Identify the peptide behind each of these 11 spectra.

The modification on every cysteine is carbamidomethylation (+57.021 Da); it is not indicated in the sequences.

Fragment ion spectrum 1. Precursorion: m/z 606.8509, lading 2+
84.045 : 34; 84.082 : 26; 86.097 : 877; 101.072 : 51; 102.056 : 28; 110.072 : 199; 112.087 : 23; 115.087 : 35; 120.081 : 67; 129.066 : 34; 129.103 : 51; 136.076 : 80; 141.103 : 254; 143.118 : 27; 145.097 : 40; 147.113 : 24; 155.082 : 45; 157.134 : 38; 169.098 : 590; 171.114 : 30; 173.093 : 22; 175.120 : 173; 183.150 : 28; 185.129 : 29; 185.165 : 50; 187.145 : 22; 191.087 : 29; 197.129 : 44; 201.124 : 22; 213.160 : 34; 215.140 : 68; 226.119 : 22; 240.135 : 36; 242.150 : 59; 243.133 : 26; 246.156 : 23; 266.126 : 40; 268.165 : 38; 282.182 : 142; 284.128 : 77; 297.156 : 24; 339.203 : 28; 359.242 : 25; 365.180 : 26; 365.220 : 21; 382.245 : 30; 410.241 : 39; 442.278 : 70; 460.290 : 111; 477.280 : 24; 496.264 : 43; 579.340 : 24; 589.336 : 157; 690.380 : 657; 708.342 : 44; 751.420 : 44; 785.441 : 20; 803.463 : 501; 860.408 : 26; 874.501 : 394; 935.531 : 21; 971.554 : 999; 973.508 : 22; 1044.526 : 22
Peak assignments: y(1) (175.120) | y(2) (246.156) | y(3) (359.242) | y(4) (460.290) | y(5) (589.336) | y(6) (690.380) | y(7) (803.463) | y(8) (874.501) | y(9) (971.554) | b(2) (129.066) | b(3) (242.150) | b(4) (339.203) | b(5) (410.241) | y(4)-H2O (442.278) | y(9)-H2O++ (477.280) | a(2) (101.072) | a(5) (382.245) | int PA-CO (141.103) | int GL-CO (143.118) | int AI-CO (157.134) | int PA (169.098) | int GL (171.114) | int AI (185.129) | int IT-CO (187.145) | int IT-H2O (197.129) | int IT (215.140) | int GLP (268.165) | int LPA (282.182) | E-H2O immonium (84.045) | L/I immonium (86.097) | E immonium (102.056) | R-NH3 immonium (112.087)
Ranked matches:
1) AGLPAITETIAR [secure, 99%]
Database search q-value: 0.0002
Measured neutral mass: 1211.687 Da

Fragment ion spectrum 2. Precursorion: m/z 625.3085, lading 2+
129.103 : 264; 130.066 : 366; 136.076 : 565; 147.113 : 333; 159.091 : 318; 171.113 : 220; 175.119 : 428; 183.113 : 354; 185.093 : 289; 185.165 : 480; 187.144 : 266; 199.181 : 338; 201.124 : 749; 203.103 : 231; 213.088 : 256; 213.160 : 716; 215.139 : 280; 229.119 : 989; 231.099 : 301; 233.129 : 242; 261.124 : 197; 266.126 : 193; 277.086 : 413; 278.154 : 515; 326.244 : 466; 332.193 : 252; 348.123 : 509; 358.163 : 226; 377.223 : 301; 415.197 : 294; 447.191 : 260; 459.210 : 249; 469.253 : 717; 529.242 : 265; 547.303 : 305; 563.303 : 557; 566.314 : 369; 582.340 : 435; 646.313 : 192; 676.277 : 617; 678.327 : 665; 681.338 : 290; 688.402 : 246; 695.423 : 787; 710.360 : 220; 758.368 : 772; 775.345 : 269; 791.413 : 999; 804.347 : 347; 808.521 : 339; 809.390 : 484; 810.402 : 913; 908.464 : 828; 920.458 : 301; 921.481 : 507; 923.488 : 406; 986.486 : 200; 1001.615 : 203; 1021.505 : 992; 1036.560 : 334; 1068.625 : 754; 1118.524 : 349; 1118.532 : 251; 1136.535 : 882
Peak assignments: y(1) (147.113) | y(2) (278.154) | y(3) (377.223) | y(4) (563.303) | y(5) (678.327) | y(6) (791.413) | y(7) (920.458) | y(8) (1021.505) | y(9) (1136.535) | b(2) (229.119) | b(4) (459.210) | y(1)-H2O (129.103) | y(9)-H2O (1118.524) | a(2) (201.124) | int EID (358.163) | int IDW (415.197) | W immonium (159.091)
Ranked matches:
1) IDTEIDWVMK [secure, 99%]
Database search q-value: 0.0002
Measured neutral mass: 1248.602 Da

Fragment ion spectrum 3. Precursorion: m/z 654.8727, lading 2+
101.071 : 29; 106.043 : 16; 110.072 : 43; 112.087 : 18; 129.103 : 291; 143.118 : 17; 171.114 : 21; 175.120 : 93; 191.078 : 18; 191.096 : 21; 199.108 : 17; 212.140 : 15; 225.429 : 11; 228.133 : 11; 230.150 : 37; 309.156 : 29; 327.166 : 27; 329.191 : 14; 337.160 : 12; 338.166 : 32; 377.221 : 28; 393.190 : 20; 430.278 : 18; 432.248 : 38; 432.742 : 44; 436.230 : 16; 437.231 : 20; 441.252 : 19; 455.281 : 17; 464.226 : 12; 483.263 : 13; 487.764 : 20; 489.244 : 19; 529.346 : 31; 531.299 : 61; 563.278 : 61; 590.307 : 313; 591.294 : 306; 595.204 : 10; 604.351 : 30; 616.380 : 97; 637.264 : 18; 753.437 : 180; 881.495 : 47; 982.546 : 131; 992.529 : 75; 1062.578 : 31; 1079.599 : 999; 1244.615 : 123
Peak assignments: y(1) (175.120) | y(4) (430.278) | y(5) (529.346) | y(6) (616.380) | y(7) (753.437) | y(7)++ (377.221) | y(8) (881.495) | y(8)++ (441.252) | y(9) (982.546) | y(10) (1079.599) | y(11)++ (604.351) | b(2) (230.150) | y(8)-H2O++ (432.248) | y(8)-NH3++ (432.742) | y(9)-NH3++ (483.263) | y(10)-NH3 (1062.578) | y(10)-H2O++ (531.299) | b(2)-H2O (212.140) | int VA-CO (143.118) | int VA (171.114) | int PT (199.108) | int PTQ-H2O (309.156) | int PTQ (327.166) | int PTQH (464.226) | Q immonium (101.071) | H immonium (110.072) | R-NH3 immonium (112.087)
Ranked matches:
1) TKPTQHSVAALR [secure, 99%]
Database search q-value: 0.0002
Measured neutral mass: 1307.731 Da

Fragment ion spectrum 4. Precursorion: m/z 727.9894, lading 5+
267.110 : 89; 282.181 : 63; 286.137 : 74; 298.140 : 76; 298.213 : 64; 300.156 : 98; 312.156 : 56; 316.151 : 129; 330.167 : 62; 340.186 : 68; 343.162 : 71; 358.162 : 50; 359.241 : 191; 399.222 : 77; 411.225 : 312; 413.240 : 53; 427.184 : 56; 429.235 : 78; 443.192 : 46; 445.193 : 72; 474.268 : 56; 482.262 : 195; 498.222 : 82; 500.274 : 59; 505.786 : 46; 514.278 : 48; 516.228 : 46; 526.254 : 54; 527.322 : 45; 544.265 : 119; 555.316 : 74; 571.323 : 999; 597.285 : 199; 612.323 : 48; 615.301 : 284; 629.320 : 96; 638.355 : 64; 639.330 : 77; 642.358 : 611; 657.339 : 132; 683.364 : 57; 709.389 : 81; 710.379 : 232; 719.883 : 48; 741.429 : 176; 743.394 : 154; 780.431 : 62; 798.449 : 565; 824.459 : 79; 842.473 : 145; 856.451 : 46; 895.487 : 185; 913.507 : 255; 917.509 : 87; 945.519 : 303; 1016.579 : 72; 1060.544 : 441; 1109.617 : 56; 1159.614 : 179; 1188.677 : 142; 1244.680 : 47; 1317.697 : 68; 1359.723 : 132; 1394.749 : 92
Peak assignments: y(3) (359.241) | y(4) (474.268) | y(5) (571.323) | y(7) (741.429) | y(8) (798.449) | y(9) (945.519) | y(10) (1060.544) | y(11) (1159.614) | y(13) (1359.723) | b(3) (298.213) | b(6) (527.322) | b(7) (642.358) | b(8) (743.394) | b(9) (842.473) | b(10) (913.507) | b(12) (1109.617) | b(15) (1394.749) | y(8)-H2O (780.431) | b(9)-H2O (824.459) | b(10)-H2O (895.487) | int DTV-H2O (298.140) | int DAL (300.156) | int DTV (316.151) | int DAVG (343.162) | int DEI (358.162) | int PVVD (411.225) | int EIVS (429.235) | int PVVDA (482.262)
Ranked matches:
1) ALIGTADTVAPVVDAVGAAGADEIVSLVDFGVAPDALR [probable, 90%]
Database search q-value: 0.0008
Measured neutral mass: 3634.911 Da

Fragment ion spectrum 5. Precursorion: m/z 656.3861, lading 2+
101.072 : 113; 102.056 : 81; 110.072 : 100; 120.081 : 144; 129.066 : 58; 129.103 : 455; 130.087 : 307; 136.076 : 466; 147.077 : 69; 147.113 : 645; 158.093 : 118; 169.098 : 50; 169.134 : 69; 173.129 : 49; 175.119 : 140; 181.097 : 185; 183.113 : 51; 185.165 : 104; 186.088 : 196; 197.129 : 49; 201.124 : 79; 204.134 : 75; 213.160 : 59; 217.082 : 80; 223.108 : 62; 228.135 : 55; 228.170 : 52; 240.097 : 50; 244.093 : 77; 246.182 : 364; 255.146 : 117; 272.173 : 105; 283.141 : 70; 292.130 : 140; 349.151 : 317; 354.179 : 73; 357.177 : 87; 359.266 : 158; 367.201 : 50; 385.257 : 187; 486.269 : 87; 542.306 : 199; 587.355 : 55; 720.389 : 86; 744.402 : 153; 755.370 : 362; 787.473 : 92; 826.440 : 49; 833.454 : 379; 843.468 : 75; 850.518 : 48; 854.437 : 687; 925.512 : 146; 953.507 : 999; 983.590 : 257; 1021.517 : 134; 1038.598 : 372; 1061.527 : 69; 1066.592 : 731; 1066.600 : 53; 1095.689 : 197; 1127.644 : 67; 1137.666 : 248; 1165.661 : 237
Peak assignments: y(1) (147.113) | y(2) (246.182) | y(3) (359.266) | y(10) (1095.689) | b(2) (217.082) | b(4) (486.269) | b(7) (755.370) | b(8) (854.437) | b(9) (953.507) | b(10) (1066.592) | b(11) (1165.661) | y(1)-H2O (129.103) | y(1)-NH3 (130.087) | y(2)-H2O (228.170) | a(8) (826.440) | a(9) (925.512) | a(10) (1038.598) | a(11) (1137.666) | int VL-CO (185.165) | int VL (213.160) | E immonium (102.056)
Ranked matches:
1) SELRPGDVVLVK [secure, 99%]
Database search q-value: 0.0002
Measured neutral mass: 1310.758 Da

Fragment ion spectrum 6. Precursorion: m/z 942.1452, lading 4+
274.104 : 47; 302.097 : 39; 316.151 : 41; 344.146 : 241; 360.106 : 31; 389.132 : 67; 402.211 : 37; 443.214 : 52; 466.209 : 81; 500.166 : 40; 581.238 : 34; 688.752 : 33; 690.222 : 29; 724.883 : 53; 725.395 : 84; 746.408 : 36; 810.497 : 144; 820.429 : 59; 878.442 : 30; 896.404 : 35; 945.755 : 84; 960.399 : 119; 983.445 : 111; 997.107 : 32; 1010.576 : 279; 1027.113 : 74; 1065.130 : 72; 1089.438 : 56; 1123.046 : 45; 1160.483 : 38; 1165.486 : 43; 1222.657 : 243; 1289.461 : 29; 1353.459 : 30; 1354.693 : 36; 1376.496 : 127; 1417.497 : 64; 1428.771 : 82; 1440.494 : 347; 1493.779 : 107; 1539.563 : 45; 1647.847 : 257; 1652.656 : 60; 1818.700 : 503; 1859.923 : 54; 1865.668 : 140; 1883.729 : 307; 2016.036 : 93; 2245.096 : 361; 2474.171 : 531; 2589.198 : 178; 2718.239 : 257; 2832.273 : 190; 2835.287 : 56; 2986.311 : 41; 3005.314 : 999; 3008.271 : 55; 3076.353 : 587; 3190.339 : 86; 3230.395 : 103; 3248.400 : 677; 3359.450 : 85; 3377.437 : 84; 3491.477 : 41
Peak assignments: y(7) (810.497) | y(9) (1010.576) | y(11) (1222.657) | y(13)++ (724.883) | y(16) (1647.847) | y(18) (1859.923) | y(19) (2016.036) | y(22) (2245.096) | y(22)++ (1123.046) | y(25) (2474.171) | y(26) (2589.198) | y(27) (2718.239) | y(29)+++ (983.445) | y(30) (3005.314) | y(31) (3076.353) | y(33) (3248.400) | y(34) (3377.437) | b(3) (274.104) | b(4) (389.132) | b(7) (690.222) | y(33)-H2O (3230.395) | y(34)-H2O (3359.450) | b(5)-H2O (500.166) | int ADD (302.097) | int DDE (360.106)
Ranked matches:
1) SADDEGDAGDDEDGGDGGDRPDAGAPEPDAESPVRPVR [probable, 90%]
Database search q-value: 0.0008
Measured neutral mass: 3764.552 Da

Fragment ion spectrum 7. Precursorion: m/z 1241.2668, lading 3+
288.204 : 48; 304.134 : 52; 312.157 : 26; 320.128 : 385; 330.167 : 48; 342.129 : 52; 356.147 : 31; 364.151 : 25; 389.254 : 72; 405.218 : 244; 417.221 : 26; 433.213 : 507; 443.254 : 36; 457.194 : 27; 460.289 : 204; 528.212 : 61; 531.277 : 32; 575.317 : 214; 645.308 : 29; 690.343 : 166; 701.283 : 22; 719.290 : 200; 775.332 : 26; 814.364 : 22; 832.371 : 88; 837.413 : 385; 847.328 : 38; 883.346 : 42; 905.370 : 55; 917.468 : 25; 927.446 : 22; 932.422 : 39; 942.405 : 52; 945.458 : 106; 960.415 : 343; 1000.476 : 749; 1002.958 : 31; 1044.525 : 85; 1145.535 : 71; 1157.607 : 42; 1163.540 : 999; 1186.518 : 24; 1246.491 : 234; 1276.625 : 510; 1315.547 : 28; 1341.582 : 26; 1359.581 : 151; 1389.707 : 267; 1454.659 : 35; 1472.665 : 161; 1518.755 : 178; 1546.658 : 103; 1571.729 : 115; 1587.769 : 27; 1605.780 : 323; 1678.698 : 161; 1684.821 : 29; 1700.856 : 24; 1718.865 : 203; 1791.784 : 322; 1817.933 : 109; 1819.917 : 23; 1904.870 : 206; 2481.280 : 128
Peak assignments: y(2) (288.204) | y(3) (389.254) | y(4) (460.289) | y(5) (575.317) | y(6) (690.343) | y(7) (837.413) | y(8) (1000.476) | y(9) (1163.540) | y(10) (1276.625) | y(11) (1389.707) | y(12) (1518.755) | y(13) (1605.780) | y(14) (1718.865) | y(15) (1817.933) | b(3) (320.128) | b(4) (433.213) | b(8) (960.415) | b(10) (1186.518) | b(11) (1315.547) | b(14) (1678.698) | b(15) (1791.784) | b(16) (1904.870) | y(9)-H2O (1145.535) | y(13)-H2O (1587.769) | y(14)-H2O (1700.856) | b(8)-H2O (942.405) | a(4) (405.218) | a(8) (932.422) | int LSE-H2O (312.157) | int LSE (330.167) | int PDE (342.129) | int PEE (356.147) | int TFD (364.151) | int LSEL (443.254) | int PEET (457.194) | int PDEW (528.212) | int PEETFD (719.290)
Ranked matches:
1) TM[Oxidation]AIPDEWPEETFDLIVLSELLYYFDDATLR [secure, 99%]
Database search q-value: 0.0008
Measured neutral mass: 3720.779 Da

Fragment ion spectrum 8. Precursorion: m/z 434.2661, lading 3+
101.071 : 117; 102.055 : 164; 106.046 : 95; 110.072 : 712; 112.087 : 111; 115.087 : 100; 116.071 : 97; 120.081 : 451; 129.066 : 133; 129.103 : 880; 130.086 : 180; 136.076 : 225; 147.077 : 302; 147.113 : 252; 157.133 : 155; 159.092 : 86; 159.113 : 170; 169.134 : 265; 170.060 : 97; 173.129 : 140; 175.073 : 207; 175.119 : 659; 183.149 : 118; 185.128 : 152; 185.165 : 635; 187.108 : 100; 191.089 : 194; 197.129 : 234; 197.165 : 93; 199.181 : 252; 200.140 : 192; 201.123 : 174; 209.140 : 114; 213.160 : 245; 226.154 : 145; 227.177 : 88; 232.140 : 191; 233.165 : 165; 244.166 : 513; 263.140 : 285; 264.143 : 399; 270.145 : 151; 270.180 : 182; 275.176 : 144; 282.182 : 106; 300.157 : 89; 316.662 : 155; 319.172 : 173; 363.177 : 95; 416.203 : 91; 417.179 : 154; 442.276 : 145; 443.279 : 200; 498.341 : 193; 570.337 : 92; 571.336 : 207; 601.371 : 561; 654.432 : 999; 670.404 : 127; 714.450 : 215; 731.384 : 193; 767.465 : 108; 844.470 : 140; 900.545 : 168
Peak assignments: y(1) (147.113) | y(2) (244.166) | y(6) (601.371) | y(7) (714.450) | y(9) (900.545) | b(2) (175.073) | y(1)-H2O (129.103) | y(1)-NH3 (130.086) | y(2)-H2O (226.154) | b(3)-H2O (270.145) | a(2) (147.077)
Ranked matches:
1) SSLISVLSAAKPK [secure, 99%]
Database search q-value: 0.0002
Measured neutral mass: 1299.776 Da

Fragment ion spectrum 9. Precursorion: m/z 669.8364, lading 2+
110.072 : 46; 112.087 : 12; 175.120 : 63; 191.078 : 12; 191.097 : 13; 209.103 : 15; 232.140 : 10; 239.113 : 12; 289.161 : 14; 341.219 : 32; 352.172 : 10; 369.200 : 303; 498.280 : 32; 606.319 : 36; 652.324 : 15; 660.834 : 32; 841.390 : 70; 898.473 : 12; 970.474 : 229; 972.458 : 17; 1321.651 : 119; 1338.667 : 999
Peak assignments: y(1) (175.120) | y(2) (232.140) | y(3) (369.200) | y(7) (841.390) | b(5) (498.280) | b(9) (970.474) | y(3)-NH3 (352.172) | b(6)-H2O++ (289.161) | precursor-H2O++ (660.834) | precursor (1338.667) | H immonium (110.072) | R-NH3 immonium (112.087)
Ranked matches:
1) IGNGRPYPDHGR [probable, 90%]
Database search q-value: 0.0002
Measured neutral mass: 1337.658 Da

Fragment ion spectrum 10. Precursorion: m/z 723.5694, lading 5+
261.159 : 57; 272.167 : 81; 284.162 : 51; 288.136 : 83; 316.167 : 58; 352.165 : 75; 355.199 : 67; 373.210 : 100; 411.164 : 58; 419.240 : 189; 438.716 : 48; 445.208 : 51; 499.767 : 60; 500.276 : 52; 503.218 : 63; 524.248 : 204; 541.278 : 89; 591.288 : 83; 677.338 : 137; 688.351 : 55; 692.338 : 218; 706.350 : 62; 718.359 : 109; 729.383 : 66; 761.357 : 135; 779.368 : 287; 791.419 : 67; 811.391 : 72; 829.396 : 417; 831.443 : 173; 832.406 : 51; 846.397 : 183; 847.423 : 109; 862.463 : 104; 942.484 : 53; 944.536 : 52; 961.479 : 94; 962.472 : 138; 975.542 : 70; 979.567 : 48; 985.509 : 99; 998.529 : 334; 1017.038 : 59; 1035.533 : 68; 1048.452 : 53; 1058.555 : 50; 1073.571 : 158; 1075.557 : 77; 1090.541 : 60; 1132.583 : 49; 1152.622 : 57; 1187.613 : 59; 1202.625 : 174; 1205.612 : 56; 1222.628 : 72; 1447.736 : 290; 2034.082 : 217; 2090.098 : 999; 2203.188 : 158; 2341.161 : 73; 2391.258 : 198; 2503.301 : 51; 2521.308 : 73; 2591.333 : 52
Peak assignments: y(2) (272.167) | y(3) (419.240) | y(5) (591.288) | y(6) (692.338) | y(7) (829.396) | y(8) (942.484) | y(17)++ (1017.038) | y(18) (2090.098) | y(19) (2203.188) | y(20)++ (1152.622) | y(21) (2391.258) | y(23) (2591.333) | y(27)+++ (998.529) | b(4) (411.164) | b(5) (524.248) | b(8) (779.368) | b(9)++ (438.716) | y(7)-H2O (811.391) | y(14)-NH3++ (831.443) | y(21)-NH3++ (1187.613) | y(22)-NH3 (2503.301) | b(8)-H2O (761.357) | int PFA (316.167) | int PFAE (445.208)
Ranked matches:
1) TGHDLPGTPFAESTIGPEQRPWLALLHTGDFPR [secure, 99%]
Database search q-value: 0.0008
Measured neutral mass: 3612.811 Da

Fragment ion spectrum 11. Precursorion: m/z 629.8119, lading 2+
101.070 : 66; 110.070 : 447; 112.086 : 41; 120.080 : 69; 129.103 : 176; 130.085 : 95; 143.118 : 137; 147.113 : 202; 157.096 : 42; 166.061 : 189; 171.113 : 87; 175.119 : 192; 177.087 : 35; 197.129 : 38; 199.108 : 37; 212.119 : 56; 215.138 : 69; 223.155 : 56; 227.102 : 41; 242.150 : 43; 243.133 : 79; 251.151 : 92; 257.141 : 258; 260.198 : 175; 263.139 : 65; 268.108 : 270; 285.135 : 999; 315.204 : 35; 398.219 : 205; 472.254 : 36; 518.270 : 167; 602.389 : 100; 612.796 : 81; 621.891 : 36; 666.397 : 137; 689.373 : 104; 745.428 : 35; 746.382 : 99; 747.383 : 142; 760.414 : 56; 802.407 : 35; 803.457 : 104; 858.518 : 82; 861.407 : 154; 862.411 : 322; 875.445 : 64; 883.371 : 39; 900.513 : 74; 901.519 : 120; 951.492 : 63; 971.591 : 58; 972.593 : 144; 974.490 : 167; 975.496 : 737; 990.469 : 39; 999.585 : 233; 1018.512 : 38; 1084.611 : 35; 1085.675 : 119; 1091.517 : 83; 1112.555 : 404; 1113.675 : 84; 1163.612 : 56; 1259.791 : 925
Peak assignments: y(1) (175.119) | y(6) (518.270) | y(8) (746.382) | y(9) (861.407) | y(10) (974.490) | b(2) (285.135) | b(3) (398.219) | a(2) (257.141) | H immonium (110.070) | R-NH3 immonium (112.086) | F immonium (120.080)
Ranked matches:
1) FHLDDLGSAAGR [probable, 90%]
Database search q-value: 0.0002
Measured neutral mass: 1257.609 Da

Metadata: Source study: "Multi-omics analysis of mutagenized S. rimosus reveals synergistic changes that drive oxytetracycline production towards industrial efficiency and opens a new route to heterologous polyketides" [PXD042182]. The sample is from Streptomyces rimosus subsp. rimosus. Digested with trypsin. The peptides were measured on Q Exactive HF. Processing: isotope clusters collapsed and converted to charge 1; other peaks left as measured.